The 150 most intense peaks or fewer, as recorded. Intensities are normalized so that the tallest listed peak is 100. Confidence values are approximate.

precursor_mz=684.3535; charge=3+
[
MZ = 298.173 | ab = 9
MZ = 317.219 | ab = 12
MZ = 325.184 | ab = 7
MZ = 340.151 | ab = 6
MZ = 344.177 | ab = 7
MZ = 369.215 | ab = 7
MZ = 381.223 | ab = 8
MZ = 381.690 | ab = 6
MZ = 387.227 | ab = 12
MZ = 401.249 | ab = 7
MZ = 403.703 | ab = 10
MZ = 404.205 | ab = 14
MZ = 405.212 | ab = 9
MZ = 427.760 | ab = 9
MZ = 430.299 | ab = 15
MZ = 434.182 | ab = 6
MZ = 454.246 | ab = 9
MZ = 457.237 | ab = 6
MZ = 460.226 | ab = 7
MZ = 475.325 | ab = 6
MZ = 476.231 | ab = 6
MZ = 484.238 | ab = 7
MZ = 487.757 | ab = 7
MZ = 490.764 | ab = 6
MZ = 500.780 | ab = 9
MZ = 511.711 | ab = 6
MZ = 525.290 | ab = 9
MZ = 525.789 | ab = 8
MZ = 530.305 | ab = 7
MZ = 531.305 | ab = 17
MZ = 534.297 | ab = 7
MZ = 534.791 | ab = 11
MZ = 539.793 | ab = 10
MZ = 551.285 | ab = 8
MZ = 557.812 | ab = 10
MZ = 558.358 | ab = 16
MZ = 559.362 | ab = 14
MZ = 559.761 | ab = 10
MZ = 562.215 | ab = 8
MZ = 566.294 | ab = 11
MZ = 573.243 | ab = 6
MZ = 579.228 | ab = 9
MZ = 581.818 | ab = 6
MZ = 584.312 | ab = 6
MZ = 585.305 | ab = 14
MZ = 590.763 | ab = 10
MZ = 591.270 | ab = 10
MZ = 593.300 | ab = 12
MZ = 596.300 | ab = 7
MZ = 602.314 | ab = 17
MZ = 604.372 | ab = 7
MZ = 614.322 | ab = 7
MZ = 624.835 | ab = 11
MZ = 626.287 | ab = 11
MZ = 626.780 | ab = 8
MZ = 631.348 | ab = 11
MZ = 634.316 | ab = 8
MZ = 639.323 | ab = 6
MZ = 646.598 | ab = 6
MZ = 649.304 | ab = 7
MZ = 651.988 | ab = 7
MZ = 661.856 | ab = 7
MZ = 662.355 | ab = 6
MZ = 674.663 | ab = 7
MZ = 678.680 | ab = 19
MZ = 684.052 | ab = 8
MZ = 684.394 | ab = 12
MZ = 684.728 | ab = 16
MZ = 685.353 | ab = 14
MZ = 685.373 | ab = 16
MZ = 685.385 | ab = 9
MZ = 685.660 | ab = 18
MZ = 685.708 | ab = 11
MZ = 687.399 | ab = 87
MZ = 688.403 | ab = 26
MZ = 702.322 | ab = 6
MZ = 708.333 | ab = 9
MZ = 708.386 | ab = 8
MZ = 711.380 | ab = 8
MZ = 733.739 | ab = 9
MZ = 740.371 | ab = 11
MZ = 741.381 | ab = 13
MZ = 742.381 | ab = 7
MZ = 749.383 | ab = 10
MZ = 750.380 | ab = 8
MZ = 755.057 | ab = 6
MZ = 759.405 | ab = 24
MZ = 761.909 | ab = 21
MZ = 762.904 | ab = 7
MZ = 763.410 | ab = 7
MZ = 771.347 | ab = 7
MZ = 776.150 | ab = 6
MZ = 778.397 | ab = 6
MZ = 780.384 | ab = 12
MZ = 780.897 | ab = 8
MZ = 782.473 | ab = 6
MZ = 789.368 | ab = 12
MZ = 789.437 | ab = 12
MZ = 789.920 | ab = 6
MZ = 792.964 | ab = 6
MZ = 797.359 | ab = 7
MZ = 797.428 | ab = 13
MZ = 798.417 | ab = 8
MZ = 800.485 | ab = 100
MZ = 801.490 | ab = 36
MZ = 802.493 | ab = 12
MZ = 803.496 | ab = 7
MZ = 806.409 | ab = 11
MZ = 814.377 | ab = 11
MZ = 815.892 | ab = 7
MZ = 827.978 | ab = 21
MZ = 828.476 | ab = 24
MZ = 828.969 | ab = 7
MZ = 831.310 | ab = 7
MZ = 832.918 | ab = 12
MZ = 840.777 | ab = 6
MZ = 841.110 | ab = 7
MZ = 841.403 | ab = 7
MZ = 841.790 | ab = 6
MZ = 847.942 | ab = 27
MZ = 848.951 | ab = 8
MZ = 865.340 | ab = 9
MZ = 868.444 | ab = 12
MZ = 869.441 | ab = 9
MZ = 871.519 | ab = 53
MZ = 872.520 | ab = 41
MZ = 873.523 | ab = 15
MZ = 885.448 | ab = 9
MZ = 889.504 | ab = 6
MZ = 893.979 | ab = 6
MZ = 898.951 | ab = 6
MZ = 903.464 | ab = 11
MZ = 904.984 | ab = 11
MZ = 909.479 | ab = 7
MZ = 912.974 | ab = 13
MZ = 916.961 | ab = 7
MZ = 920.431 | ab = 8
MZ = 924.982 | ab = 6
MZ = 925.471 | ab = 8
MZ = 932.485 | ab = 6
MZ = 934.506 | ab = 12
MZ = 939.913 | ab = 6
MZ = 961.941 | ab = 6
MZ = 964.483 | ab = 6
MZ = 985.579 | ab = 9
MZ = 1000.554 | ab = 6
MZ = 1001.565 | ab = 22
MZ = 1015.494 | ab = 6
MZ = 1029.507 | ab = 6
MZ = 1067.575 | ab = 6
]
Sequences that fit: {"TTIASQFGMNEALEQLGIK": 0.99}
Theoretical neutral mass: 2050.0405 Da
Intensity explained: 37%
Backbone bonds with an ion: 14 of 18
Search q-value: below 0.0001
Ion assignments: y3 317.219; y4 430.299; y5 558.358; y6 687.399; y7 800.485; y8 871.519; y9 1000.554; y9^2 500.780; y10^2 557.812; y15^2 832.918; y16^2 868.444; y17^2 924.982; b4 387.227; b6 602.314; b7 749.383; b8 806.409; y7-H2O 782.473; y8-NH3^2 427.760; y11-H2O^2 614.322; y14-H2O^2 780.384; y14-NH3^2 780.897; b3-H2O 298.173; b4-H2O 369.215; b6-H2O 584.312; b8-NH3 789.368; b9-NH3 920.431; prec-NH3^3 678.680; y6 isotope 688.403; b7 isotope 750.380; y7 isotope 801.490; y7 2nd isotope 802.493; y7 3rd isotope 803.496; y8 isotope 872.520; y8 2nd isotope 873.523
Probable second peptide in the scan: ALQDKEPLTALLQTLQNR (3+, m/z 684.71): y4 530.305; y5 631.348; b6 685.353; y6 759.405; y8 985.579; b10 1067.575

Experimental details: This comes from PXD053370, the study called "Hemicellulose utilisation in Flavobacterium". Species of origin: Flavobacterium sp. F52. Sample conditions: strain: DSM2064 (UW101); material: whole cells; medium: minimal A medium with glucose. Enzyme: trypsin. Tandem mass spectra were obtained on Orbitrap Fusion.